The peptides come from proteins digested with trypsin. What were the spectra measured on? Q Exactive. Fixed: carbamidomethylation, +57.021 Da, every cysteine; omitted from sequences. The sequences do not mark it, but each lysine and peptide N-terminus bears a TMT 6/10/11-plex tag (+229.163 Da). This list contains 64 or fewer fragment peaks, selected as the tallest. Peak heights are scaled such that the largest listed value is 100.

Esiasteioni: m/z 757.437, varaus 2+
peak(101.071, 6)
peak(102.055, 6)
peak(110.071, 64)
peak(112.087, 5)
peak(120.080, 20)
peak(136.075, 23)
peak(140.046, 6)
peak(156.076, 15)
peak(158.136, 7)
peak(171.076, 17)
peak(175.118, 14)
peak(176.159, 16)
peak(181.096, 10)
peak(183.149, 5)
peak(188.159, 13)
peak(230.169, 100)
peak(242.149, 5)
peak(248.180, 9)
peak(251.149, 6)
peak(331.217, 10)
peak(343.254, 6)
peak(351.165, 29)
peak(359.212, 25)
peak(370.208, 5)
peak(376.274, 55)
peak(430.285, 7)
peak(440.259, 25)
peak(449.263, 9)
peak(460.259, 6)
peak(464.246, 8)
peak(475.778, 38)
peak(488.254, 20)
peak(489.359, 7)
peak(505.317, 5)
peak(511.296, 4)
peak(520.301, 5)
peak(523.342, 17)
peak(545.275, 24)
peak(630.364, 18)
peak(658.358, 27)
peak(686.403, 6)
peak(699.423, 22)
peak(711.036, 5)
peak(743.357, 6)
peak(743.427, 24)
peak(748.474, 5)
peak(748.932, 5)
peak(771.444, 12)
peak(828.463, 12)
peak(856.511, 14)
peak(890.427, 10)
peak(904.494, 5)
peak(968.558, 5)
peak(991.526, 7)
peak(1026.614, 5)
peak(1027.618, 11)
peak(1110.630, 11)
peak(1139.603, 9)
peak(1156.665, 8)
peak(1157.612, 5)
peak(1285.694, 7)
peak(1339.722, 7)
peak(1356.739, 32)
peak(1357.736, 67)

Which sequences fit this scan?
EEGILGYFK
Match confidence: 0.99
Close rivals: none

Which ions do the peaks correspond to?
[(230.169, "intact tag"), (376.274, "y1"), (658.358, "b4"), (359.212, "b1"), (743.427, "y4"), (545.275, "b3"), (136.075, "imm. Y"), (120.080, "imm. F"), (488.254, "b2"), (630.364, "a4"), (523.342, "y2"), (856.511, "y5"), (828.463, "b6"), (771.444, "b5"), (331.217, "a1"), (991.526, "b7"), (686.403, "y3"), (460.259, "a2"), (102.055, "imm. E"), (1026.614, "y7")]

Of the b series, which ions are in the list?
b1, b2, b3, b4, b5, b6 and b7.

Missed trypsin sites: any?
No missed sites.

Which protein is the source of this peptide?
Uncharacterized protein (NEMVEDRAFT_v1g172833, A7SPF1), residues 84 to 92.

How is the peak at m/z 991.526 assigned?
Assignment for m/z 991.526: b7, i.e. the first 7 residues (EEGILGY), charge 1+.